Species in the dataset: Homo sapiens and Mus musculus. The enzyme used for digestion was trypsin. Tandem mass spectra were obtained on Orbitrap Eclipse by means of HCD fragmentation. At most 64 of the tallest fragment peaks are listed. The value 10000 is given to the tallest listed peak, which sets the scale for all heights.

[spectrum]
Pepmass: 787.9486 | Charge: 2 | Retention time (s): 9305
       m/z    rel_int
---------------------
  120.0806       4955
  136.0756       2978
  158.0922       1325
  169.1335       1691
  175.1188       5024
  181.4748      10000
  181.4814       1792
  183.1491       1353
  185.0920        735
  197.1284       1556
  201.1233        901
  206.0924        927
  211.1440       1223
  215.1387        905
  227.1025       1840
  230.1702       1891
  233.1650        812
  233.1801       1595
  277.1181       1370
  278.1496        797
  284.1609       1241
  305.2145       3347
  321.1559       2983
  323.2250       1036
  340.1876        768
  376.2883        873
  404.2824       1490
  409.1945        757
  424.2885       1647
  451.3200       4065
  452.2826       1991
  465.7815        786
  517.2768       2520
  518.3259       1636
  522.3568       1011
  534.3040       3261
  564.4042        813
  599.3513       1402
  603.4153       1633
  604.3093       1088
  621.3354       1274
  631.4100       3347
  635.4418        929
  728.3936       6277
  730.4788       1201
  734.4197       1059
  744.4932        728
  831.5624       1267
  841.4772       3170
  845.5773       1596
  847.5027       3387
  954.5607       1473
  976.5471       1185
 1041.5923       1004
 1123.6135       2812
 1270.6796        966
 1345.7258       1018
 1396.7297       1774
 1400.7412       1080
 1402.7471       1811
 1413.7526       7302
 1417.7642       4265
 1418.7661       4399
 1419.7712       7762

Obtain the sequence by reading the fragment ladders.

Precursor neutral mass is 1573.883 Da (m/z 787.9486, charge state 2+).

In the y series, reading runs from the C-terminus and begins at water plus a proton (19.018):
y1 175.1188: +156.1010 = R
y(n) 534.3040: +359.1852 = a gap that this step does not resolve
y(n) 621.3354: +87.0314 = S
y(n) 734.4197: +113.0843 = L/I
y(n) 847.5027: +113.0830 = L/I
y(n) 976.5471: +129.0444 = E
y(n) 1123.6135: +147.0664 = F
MH+ - last y ion: 451.28 = F with the terminal +304.21

The b ladder begins at 1.007 (a proton) and is read from the N-terminus:
b1 452.2826: +451.2753 = F with the terminal +304.21
b2 599.3513: +147.0687 = F
b3 728.3936: +129.0423 = E
b4 841.4772: +113.0836 = L/I
b5 954.5607: +113.0835 = L/I
b6 1041.5923: +87.0316 = S

What the steps support is (+304.21)-FFELLS<gap 359.1852>R; they leave the rest open. Any L could be I.

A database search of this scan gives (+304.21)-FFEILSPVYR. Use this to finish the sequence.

PVY weighs 359.185, for the gap of 359.1852.
Peptide mass: 1573.883 Da (calculated).

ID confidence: firm, 99%
Fragment matches:
728.3936  b3
175.1188  y1
120.0806  immonium F
847.5027  y7
305.2145  whole tag
534.3040  y4
841.4772  b4
321.1559  y2-NH3
136.0756  immonium Y
1123.6135  y9
517.2768  y4-NH3
452.2826  b1
424.2885  a1
954.5607  b5
599.3513  b2
158.0922  y1-NH3
621.3354  y5
284.1609  internal SPV
976.5471  y8
604.3093  y5-NH3
734.4197  y6
1041.5923  b6